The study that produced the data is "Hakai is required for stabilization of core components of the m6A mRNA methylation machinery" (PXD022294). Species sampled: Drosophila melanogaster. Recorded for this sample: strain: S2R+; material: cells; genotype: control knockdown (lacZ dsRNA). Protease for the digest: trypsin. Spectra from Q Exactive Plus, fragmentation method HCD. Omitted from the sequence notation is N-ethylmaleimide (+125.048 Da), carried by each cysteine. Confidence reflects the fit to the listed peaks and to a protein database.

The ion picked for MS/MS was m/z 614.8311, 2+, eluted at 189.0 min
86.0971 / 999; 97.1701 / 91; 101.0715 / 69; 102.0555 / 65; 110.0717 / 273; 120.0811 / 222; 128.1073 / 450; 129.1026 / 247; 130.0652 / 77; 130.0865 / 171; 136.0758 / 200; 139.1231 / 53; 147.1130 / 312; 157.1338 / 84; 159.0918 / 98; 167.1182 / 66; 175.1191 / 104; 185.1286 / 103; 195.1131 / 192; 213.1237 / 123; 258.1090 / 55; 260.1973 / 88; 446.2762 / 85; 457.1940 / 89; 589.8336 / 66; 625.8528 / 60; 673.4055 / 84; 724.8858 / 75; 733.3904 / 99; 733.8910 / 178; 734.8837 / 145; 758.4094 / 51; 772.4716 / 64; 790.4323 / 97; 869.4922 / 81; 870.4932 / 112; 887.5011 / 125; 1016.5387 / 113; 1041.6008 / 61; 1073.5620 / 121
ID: [+42.0106]-LGEDVNLWIK [85%]
Mods: acetylation on the N-terminus | Theoretical neutral mass: 1227.6499 Da | Error: -1.9 ppm | Share of listed intensity explained: 62% | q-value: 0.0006 | Observed mass: 1227.648 Da | Residues the ladder does not order: N6-L7
Marked peaks:
imm. L/I 86.0971
imm. E 102.0555
a1 128.1073
y1-18 129.1026
y1-17 130.0865
y1 147.1130
imm. W 159.0918
a2 185.1286
b2-18 195.1131
b2 213.1237
y2 260.1973
y3 446.2762
b4 457.1940
y5 673.4055
y6 772.4716
y7-18 869.4922
y7 887.5011
y8 1016.5387
y9 1073.5620